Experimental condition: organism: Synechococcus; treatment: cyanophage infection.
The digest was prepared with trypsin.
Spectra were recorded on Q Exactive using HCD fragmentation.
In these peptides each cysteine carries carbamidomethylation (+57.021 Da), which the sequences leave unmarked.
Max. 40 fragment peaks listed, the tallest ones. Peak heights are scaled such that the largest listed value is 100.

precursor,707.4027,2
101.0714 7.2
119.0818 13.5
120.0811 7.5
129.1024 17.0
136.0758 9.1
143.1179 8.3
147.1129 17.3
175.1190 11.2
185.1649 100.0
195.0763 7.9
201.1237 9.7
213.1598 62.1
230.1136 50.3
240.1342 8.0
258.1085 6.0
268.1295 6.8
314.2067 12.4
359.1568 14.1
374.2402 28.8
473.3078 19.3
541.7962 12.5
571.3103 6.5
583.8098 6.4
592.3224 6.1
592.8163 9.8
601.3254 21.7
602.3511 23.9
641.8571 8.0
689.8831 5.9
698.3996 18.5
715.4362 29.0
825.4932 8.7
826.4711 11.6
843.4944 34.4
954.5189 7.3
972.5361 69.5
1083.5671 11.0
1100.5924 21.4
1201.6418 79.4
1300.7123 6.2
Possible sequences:
  IVTQEQLEVGGLK [very strong, 99%]
Modifications: none
Formula: C62H108N16O21
Theoretical neutral mass: 1412.7875 Da
Mass error: +2.4 ppm
Intensity explained: 89%
Interpreted peaks:
101.0714 7.2 immonium Q
119.0818 13.5 ?
120.0811 7.5 ?
129.1024 17.0 y1-H2O
136.0758 9.1 ?
143.1179 8.3 ?
147.1129 17.3 y1
175.1190 11.2 ?
185.1649 100.0 a2
195.0763 7.9 ?
201.1237 9.7 internal-VT
213.1598 62.1 b2
230.1136 50.3 internal-TQ
240.1342 8.0 ?
258.1085 6.0 internal-QE
268.1295 6.8 ?
314.2067 12.4 b3
359.1568 14.1 internal-TQE
374.2402 28.8 y4
473.3078 19.3 y5
541.7962 12.5 y10-H2O²⁺
571.3103 6.5 b5
583.8098 6.4 ?
592.3224 6.1 y11-H2O²⁺
592.8163 9.8 y11-NH3²⁺
601.3254 21.7 y11²⁺
602.3511 23.9 y6
641.8571 8.0 y12-H2O²⁺
689.8831 5.9 ?
698.3996 18.5 precursor-H2O²⁺
715.4362 29.0 y7
825.4932 8.7 ?
826.4711 11.6 y8-NH3
843.4944 34.4 y8
954.5189 7.3 y9-H2O
972.5361 69.5 y9
1083.5671 11.0 y10-NH3
1100.5924 21.4 y10
1201.6418 79.4 y11
1300.7123 6.2 y12